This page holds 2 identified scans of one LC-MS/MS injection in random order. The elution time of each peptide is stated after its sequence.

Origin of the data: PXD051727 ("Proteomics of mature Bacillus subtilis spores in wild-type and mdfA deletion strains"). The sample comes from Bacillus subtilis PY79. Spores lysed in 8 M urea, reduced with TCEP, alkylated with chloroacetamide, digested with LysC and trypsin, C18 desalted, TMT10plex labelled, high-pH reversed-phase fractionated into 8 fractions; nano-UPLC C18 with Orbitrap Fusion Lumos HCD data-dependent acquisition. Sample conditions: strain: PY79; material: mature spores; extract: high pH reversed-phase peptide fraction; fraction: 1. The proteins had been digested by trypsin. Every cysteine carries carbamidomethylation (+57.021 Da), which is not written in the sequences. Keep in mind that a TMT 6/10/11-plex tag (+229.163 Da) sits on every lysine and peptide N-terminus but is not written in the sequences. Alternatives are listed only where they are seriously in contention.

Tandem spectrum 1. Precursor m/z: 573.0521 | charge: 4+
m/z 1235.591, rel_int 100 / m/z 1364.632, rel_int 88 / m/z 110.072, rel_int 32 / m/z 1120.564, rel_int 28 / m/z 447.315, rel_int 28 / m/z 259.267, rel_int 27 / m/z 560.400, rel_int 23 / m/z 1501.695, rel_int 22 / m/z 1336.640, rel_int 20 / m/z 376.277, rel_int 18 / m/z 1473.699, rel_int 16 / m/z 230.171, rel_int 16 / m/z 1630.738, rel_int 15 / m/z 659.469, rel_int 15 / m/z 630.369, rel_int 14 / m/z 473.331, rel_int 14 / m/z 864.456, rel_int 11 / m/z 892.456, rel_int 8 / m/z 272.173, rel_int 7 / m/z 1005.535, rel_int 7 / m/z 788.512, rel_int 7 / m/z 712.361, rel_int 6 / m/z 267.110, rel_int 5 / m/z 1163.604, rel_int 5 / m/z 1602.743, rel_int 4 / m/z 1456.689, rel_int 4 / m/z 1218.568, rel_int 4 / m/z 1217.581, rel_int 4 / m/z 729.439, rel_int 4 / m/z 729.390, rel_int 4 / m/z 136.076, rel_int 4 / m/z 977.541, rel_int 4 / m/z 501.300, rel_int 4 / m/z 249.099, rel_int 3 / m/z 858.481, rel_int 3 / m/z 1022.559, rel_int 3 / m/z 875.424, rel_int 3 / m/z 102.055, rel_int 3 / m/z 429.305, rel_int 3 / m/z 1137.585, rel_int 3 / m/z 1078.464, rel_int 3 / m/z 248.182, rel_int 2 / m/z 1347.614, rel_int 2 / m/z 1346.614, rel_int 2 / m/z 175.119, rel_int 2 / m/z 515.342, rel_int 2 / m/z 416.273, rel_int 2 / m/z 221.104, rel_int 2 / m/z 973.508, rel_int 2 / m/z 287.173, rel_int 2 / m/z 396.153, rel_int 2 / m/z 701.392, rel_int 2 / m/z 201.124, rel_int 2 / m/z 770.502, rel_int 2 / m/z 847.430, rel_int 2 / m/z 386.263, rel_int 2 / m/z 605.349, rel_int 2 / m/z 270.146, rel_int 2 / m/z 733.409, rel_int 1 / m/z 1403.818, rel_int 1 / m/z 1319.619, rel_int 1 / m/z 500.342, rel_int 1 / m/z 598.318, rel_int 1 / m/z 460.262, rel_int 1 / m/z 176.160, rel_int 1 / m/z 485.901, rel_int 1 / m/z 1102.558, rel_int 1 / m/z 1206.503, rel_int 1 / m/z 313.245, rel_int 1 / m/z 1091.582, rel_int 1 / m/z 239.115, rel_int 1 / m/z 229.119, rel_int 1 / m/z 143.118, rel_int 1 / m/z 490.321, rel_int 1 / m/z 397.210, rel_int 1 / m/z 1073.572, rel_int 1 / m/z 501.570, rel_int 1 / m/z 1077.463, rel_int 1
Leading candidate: RDNNYLDDEHEVIAK [confident, 99%]
Fragment assignments:
376.277,y1
447.315,y2
560.400,y3
659.469,y4
788.512,y5
501.300,b2
729.390,b4
892.456,b5
1005.535,b6
1120.564,b7
1235.591,b8
1364.632,b9
1501.695,b10
1630.738,b11
429.305,y2-H2O
770.502,y5-H2O
598.318,b3-NH3
712.361,b4-NH3
875.424,b5-NH3
1102.558,b7-H2O
1217.581,b8-H2O
1218.568,b8-NH3
1346.614,b9-H2O
1347.614,b9-NH3
701.392,a4
864.456,a5
977.541,a6
1336.640,a9
1473.699,a10
1602.743,a11
201.124,internal LD-CO
229.119,internal LD
239.115,internal EH-CO
249.099,internal EH-H2O
267.110,internal EH
396.153,internal EHE
102.055,imm. E
110.072,imm. H
136.076,imm. Y
230.171,cleaved tag
Elution time: 43.1 minutes

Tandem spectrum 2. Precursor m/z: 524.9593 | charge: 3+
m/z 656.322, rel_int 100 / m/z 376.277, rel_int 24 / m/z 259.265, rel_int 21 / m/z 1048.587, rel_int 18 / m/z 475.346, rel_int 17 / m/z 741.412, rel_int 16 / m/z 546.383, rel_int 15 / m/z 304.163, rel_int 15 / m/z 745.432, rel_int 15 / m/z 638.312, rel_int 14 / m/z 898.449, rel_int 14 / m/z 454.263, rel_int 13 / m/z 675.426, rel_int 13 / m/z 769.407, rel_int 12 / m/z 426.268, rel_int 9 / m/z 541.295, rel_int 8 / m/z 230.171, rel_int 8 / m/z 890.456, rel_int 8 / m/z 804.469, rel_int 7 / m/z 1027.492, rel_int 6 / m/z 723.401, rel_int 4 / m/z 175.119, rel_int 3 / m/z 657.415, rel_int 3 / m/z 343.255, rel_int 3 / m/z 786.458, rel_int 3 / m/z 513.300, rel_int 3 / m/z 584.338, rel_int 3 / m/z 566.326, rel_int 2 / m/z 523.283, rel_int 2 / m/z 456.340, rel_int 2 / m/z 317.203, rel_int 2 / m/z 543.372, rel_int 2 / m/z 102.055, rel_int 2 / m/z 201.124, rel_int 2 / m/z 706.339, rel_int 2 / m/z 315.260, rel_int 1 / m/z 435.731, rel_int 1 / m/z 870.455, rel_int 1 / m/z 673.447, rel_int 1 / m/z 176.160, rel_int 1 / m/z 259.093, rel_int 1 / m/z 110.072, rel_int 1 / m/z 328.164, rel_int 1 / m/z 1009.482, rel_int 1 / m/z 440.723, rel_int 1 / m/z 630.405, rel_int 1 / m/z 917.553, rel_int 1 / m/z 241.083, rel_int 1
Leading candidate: SHSDIEEAVK [confident, 99%]
Fragment assignments:
376.277,y1
475.346,y2
546.383,y3
675.426,y4
804.469,y5
917.553,y6
317.203,b1
454.263,b2
541.295,b3
656.322,b4
769.407,b5
898.449,b6
1027.492,b7
657.415,y4-H2O
786.458,y5-H2O
523.283,b3-H2O
638.312,b4-H2O
440.723,b6-H2O 2+
1009.482,b7-H2O
426.268,a2
513.300,a3
741.412,a5
870.455,a6
241.083,internal EE-H2O
259.093,internal EE
102.055,imm. E
110.072,imm. H
230.171,cleaved tag
Elution time: 31.0 minutes